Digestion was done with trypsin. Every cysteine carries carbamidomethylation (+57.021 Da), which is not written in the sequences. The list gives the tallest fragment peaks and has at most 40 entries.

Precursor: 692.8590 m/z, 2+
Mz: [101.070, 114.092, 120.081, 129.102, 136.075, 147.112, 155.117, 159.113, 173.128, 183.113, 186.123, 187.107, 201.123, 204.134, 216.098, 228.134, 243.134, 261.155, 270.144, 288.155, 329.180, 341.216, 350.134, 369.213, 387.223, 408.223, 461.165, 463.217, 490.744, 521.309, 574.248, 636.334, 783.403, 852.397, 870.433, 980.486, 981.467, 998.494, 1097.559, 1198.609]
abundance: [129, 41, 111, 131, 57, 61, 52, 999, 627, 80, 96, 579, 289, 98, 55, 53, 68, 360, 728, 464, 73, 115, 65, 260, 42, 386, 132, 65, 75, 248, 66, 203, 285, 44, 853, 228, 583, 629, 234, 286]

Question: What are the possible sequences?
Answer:
1. SVTVQSFDLFGGK [0.99]

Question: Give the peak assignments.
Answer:
mz,ion
159.11,a(2)
870.43,y(8)
270.14,b(3)-H2O
998.49,y(9)
173.13,internal VT-CO
981.47,y(9)-NH3
187.11,b(2)
288.16,b(3)
408.22,y(4)
261.16,y(3)
201.12,internal VT
1198.61,y(11)
783.40,y(7)
369.21,b(4)-H2O
521.31,y(5)
1097.56,y(10)
980.49,y(9)-H2O
636.33,y(6)
129.10,y(1)-H2O
101.07,immonium Q
120.08,immonium F
204.13,y(2)
186.12,y(2)-H2O
183.11,internal VT-H2O
490.74,y(9)-H2O^2
329.18,internal TVQ
350.13,internal SFD
463.22,internal SFDL
147.11,y(1)
216.10,internal QS
228.13,internal VQ
387.22,b(4)

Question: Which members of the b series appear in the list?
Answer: b2, b3 and b4.

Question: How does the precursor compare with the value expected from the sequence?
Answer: The calculated m/z equals 692.8590; accordingly, the error equals 0.0 ppm.

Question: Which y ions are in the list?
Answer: y1, y2, y3, y4, y5, y6, y7, y8, y9, y10 and y11.